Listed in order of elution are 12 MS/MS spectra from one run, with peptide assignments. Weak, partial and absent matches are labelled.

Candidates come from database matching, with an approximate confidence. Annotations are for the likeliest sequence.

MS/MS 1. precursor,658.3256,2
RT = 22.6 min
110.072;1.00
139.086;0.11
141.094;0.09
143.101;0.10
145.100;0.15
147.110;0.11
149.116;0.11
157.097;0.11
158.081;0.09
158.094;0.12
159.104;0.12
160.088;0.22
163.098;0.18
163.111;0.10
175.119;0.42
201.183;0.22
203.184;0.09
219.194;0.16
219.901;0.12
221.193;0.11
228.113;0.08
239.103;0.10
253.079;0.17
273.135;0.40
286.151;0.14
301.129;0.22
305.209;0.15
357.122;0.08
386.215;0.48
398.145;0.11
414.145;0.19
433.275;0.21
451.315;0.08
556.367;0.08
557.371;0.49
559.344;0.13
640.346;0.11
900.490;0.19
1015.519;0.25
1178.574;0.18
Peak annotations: 175.119 [y1 +R]; 900.490 [y8]; 1015.519 [y9 +D]; 1178.574 [y10 +Y]; 301.129 [b2 +HY]; 158.094 [y1-NH3]; 398.145 [b3-H2O]; 273.135 [a2]; 110.072 [H immonium]
Candidates, best first: {"HYDAQQEVLGR": "likely"}

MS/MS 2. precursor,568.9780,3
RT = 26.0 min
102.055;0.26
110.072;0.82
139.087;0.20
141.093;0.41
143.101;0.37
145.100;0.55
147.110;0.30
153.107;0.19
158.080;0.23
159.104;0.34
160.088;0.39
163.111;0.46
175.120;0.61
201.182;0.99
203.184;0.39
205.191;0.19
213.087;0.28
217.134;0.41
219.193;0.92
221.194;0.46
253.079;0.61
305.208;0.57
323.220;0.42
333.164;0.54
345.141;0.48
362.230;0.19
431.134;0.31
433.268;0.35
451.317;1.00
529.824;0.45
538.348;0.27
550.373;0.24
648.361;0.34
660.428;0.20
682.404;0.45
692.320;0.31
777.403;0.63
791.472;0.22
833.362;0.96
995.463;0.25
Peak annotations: 451.317 [y1 +K[iTRAQ8plex]]; 538.348 [y2 +S]; 682.404 [y4 +GS]; 362.230 [b1 +[iTRAQ8plex]-G]; 433.268 [b2 +A]; 648.361 [b4 +SQ]; 777.403 [b5 +E]; 102.055 [E immonium]
Candidates, best first: {"[iTRAQ8plex]-GASQEPFGSSK[iTRAQ8plex] at M+2": "confident"}
Chemical formula: C60[13C]14H119N19[15N]2O24; Source protein: Putative la-related protein 1-like (C7M84_013687, A0A3R7QI54); Residues: 594-604; Order not shown by the fragments: S3-Q4, P6-F7, G8-S9

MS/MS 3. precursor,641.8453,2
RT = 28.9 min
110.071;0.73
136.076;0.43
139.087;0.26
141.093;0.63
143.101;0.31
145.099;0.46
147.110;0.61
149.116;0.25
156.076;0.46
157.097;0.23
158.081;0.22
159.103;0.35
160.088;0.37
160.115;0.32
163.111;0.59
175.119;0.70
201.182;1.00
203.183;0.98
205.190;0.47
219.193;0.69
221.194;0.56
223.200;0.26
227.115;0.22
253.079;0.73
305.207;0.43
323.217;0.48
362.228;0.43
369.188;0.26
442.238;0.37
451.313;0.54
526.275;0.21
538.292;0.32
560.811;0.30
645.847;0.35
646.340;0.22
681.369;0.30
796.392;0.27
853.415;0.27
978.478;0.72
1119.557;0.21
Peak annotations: 175.119 [y1 +R]; 362.228 [b1 +[iTRAQ8plex]-G]; 369.188 [y3-NH3]; 136.076 [Y immonium]
Candidates, best first: {"[iTRAQ8plex]-GLVYC[Carbamidomethyl]PNR": "unlikely"}

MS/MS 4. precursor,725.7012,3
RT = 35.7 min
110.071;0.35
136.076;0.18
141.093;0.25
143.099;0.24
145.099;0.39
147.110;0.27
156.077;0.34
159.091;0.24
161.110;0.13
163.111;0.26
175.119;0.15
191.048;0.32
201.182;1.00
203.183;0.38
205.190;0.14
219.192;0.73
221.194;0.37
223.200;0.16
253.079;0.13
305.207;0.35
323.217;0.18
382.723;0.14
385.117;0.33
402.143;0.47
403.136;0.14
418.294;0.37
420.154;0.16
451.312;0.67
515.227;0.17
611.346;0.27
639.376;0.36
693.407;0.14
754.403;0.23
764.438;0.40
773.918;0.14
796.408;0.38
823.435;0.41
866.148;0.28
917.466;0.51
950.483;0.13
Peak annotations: 451.312 [y1 +K[iTRAQ8plex]]; 764.438 [y4 +PSE]; 382.723 [y4^2+]; 796.408 [b5]; 950.483 [b7 +PG]; 136.076 [Y immonium]; 159.091 [W immonium]; 305.207 [cleaved tag]
Candidates, best first: {"[iTRAQ8plex]-GGVYDPGWGM[Oxidation]APSEK[iTRAQ8plex]": "possible", "[iTRAQ8plex]-GGVYDP[Oxidation]GWGMAPSEK[iTRAQ8plex]": "unlikely", "[iTRAQ8plex]-GGVYDPGW[Oxidation]GMAPSEK[iTRAQ8plex]": "unlikely"}
The doubt is over which residue is modified.

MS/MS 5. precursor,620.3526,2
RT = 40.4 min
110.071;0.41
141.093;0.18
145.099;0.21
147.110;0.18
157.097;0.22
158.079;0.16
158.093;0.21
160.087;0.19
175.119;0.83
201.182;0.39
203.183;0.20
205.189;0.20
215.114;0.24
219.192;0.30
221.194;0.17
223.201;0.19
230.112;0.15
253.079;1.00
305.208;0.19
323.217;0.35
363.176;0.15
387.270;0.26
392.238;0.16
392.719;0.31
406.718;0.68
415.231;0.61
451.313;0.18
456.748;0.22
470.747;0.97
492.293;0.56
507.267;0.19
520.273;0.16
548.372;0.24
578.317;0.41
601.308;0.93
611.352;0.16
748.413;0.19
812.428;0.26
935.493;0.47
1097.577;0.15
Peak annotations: 175.119 [y1 +R]; 492.293 [y4 +IFG]; 748.413 [b4]; 158.093 [y1-NH3]; 215.114 [y2-NH3]; 611.352 [precursor-H2O^2+]
Candidates, best first: {"[iTRAQ8plex]-TVQDIFGR": "possible"}

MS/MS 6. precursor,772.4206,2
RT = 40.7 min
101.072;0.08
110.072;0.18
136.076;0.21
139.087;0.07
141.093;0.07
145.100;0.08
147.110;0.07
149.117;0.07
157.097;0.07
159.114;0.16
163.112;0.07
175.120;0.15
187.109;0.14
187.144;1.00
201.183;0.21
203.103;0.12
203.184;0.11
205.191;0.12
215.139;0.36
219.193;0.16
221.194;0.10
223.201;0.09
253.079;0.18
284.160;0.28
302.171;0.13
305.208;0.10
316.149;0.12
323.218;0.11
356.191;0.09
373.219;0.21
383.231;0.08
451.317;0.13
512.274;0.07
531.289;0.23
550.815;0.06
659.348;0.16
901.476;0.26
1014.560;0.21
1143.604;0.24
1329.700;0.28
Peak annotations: 175.120 [y1 +R]; 373.219 [y3 +PT]; 531.289 [y5 +GT]; 659.348 [y6 +Q]; 901.476 [y8 +EL]; 1014.560 [y9 +I]; 1143.604 [y10 +E]; 1329.700 [y12 +SV]; 215.139 [b2 +TI]; 302.171 [b3 +S]; 356.191 [y3-NH3]; 284.160 [b3-H2O]; 383.231 [b4-H2O]; 512.274 [b5-H2O]; 187.144 [a2]; 159.114 [internal SV-CO]; 187.109 [internal SV]; 316.149 [internal SVE]; 101.072 [Q immonium]
Candidates, best first: {"TISVEIELQGTPTR": "confident"}
Chemical formula: C66H114N18O24; Order not shown by the fragments: T1-I2, E7-L8, G10-T11, P12-T13

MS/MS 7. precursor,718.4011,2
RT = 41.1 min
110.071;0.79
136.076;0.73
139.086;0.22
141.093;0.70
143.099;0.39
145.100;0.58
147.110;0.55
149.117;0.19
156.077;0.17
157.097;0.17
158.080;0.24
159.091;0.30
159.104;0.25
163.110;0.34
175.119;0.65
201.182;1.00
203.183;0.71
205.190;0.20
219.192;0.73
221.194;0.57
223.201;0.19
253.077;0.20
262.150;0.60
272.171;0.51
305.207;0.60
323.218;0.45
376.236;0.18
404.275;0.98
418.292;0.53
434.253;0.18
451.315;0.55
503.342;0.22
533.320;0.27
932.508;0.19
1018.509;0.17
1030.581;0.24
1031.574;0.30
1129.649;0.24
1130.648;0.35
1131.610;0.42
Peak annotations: 175.119 [y1 +R]; 262.150 [y2 +S]; 1018.509 [y9]; 418.292 [b1 +[iTRAQ8plex]-L]; 533.320 [b2 +D]
Candidates, best first: {"[iTRAQ8plex]-LDVVISQDSR": "possible"}

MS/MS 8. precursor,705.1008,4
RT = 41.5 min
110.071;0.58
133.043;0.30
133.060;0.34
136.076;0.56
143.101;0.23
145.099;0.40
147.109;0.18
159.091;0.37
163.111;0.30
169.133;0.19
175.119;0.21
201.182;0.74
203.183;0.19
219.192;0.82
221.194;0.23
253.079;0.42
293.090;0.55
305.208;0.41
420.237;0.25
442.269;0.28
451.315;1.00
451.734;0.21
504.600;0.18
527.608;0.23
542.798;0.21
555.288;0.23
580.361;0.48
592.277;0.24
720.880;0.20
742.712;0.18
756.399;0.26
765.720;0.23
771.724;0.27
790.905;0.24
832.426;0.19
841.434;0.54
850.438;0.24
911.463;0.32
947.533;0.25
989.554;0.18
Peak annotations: 133.060 [y1 +N]; 293.090 [y2 +C[Carbamidomethyl]]; 592.277 [y5 +SIV]; 420.237 [b1 +[iTRAQ8plex]-D]; 947.533 [b6]; 542.798 [b7^2+ +H]; 742.712 [b14^3+]; 771.724 [b15^3+ +S]; 110.071 [H immonium]; 133.043 [C(cam) immonium]
Candidates, best first: {"[iTRAQ8plex]-DIITAEHFNSMK[iTRAQ8plex]DDSIVC[Carbamidomethyl]N": "possible"}

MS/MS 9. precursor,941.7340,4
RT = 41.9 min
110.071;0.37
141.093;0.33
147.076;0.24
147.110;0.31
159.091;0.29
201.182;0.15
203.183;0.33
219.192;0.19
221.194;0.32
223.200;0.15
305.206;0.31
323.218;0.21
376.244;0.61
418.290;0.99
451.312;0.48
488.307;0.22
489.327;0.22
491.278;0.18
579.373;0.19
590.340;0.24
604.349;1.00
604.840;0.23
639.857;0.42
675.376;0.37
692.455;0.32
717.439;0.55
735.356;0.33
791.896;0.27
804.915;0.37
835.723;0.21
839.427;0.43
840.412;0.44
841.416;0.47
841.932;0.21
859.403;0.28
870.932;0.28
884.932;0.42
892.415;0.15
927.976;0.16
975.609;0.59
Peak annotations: 451.312 [y1 +K[iTRAQ8plex]]; 579.373 [y2 +Q]; 692.455 [y3 +L]; 975.609 [y6 +PSV]; 488.307 [y6^2+]; 418.290 [b1 +[iTRAQ8plex]-I]; 735.356 [b12^2+]; 791.896 [b13^2+ +I]; 110.071 [H immonium]; 159.091 [W immonium]
Candidates, best first: {"[iTRAQ8plex]-IPAQGHAASGDC[Carbamidomethyl]IVSGWGTTSEGGSTPSVLQK[iTRAQ8plex]": "possible"}

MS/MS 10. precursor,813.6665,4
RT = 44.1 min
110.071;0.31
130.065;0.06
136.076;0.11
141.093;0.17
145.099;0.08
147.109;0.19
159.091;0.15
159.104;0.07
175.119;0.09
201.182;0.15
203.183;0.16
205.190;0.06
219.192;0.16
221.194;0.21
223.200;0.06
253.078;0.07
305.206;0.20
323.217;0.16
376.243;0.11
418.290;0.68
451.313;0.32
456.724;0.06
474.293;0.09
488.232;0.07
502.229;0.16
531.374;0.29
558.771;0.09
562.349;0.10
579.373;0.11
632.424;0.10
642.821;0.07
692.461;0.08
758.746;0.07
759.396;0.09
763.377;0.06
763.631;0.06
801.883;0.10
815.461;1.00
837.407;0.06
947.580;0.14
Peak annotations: 451.313 [y1 +K[iTRAQ8plex]]; 579.373 [y2 +Q]; 692.461 [y3 +L]; 947.580 [y6 +PSA]; 474.293 [y6^2+]; 502.229 [b7^2+]; 558.771 [b8^2+ +I]; 801.883 [b13^2+]; 837.407 [b14^2+ +A]; 562.349 [y2-NH3]; 642.821 [b10-H2O^2+]; 110.071 [H immonium]; 159.091 [W immonium]
Candidates, best first: {"[iTRAQ8plex]-HAASGDC[Carbamidomethyl]IVSGWGALTEGGSSPSALQK[iTRAQ8plex]": "probable"}
Chemical formula: C125[13C]14H223N39[15N]2O46S; Order not shown by the fragments: H1-C7, V9-G13, L15-S21, P22-A24

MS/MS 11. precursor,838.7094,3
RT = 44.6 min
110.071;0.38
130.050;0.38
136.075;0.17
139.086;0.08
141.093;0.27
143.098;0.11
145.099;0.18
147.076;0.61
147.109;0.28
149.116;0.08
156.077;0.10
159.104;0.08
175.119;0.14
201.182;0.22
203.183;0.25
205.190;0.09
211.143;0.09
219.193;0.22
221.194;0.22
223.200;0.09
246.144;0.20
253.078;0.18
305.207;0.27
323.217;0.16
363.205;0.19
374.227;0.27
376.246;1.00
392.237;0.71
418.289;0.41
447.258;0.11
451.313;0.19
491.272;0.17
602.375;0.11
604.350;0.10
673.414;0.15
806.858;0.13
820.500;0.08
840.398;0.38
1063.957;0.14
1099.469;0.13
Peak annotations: 147.076 [y1 +Q]; 246.144 [y2 +V]; 376.246 [b1 +[iTRAQ8plex]-A]; 491.272 [b2 +D]; 840.398 [b5 +SFD]; 1063.957 [b17^2+]; 1099.469 [b18^2+ +A]; 130.050 [y1-NH3]; 110.071 [H immonium]; 136.075 [Y immonium]
Candidates, best first: {"[iTRAQ8plex]-ADSFDPEADLSHYSDDGAAVQ": "probable"}
Chemical formula: C100[13C]7H156N27[15N]O42; Order not shown by the fragments: S3-D5, P6-G17

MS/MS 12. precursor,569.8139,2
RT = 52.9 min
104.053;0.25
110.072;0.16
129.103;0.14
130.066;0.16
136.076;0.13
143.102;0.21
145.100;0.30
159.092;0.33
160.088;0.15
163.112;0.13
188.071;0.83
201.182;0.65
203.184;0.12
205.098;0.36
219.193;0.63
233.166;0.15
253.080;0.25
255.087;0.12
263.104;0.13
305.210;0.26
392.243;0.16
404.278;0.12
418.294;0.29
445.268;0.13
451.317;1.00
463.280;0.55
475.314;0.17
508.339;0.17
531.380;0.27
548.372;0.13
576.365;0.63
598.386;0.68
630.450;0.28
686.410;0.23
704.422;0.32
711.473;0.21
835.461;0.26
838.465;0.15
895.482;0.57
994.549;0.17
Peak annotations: 205.098 [y1 +W]; 475.314 [b2 +[iTRAQ8plex]-GL]; 704.422 [b5 +AGT]; 835.461 [b6 +M]; 686.410 [b5-H2O]; 104.053 [M immonium]; 159.092 [W immonium]
Candidates, best first: {"[iTRAQ8plex]-GLAGTMVW": "likely"}

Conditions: organism=Penaeus vannamei. Sample conditions: material: hepatopancreas; treatment: white spot syndrome virus infection; time: 12 h post infection. Digested with trypsin. Measurements were performed with Q Exactive HF as the instrument.